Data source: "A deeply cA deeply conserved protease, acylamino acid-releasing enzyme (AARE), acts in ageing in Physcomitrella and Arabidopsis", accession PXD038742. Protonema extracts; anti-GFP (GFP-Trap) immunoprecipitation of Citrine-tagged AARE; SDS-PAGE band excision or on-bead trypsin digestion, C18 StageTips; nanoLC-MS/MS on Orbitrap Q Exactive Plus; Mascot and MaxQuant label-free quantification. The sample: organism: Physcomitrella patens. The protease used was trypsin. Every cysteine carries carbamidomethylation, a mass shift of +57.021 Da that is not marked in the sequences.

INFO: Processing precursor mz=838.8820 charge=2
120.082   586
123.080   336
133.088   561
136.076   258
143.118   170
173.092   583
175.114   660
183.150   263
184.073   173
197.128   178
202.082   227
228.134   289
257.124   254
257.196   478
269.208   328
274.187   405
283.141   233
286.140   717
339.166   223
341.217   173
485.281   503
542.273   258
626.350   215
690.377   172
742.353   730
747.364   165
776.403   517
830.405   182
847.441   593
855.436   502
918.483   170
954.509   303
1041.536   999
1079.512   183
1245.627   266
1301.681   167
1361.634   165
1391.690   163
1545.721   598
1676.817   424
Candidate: NSDDGFSVIAEYFGR [firm, 99%]
PTMs: none | Precursor mass error: +1.0 ppm | Intensity explained: 30% | Bonds covered: 7 of 14 | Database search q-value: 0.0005 | Source protein: Vacuolar protein sorting-associated protein 11 homolog (LOC112277570, A0A2K1IDX1) | Location: 986-1000
Fragment annotation:
542.273  y4
742.353  y6
855.436  y7
954.509  y8
1041.536  y9
1245.627  y11
202.082  b2
184.073  b2-18
120.082  F immonium
136.076  Y immonium